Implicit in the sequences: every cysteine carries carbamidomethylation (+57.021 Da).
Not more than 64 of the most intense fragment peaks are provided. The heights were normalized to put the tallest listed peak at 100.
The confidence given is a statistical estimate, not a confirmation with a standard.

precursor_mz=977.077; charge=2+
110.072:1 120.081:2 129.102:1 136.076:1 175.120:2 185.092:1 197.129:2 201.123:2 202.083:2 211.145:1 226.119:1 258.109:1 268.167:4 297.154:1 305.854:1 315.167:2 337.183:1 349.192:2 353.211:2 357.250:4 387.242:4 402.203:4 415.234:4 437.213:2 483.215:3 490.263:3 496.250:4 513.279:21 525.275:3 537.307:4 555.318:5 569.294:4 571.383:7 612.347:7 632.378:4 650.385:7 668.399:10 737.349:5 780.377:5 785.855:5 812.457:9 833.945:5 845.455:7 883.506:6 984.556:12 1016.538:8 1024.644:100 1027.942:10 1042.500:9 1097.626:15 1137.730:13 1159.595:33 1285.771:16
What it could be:
1. SGGLSPVAFLPLGSVTLPLK (prob. 90%)
Modified residues: none; Intensity explained: 38%; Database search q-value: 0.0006; Stretches of unproven order: S1-G3, P6-F9, P11-V15, T16-L17, P18-K20
Peak annotations:
m/z 120.081: Imm-F
m/z 129.102: y1-H2O
m/z 202.083: b3
m/z 268.167: int. PVA
m/z 297.154: b4-H2O
m/z 315.167: b4
m/z 357.250: y3
m/z 402.203: b5
m/z 415.234: int. PVAF
m/z 555.318: int. PLGSVT
m/z 571.383: y5
m/z 1024.644: y10
m/z 1137.730: y11

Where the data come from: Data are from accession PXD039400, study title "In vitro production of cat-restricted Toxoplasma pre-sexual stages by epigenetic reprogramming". Organisms in this study: Homo sapiens and Toxoplasma gondii RH. Conditions of this sample: strain: RH AP2XII-1 mAID / AP2XI-2 mAID; material: infected human foreskin fibroblast cells; genotype: AP2XII-1 and AP2XI-2 conditional double knockdown (auxin-inducible degron); treatment: indole-3-acetic acid (AP2 depletion); time: 48 h; medium: DMEM with 10% fetal bovine serum. Protease used: trypsin. Mass spectrometer used: Q Exactive HF.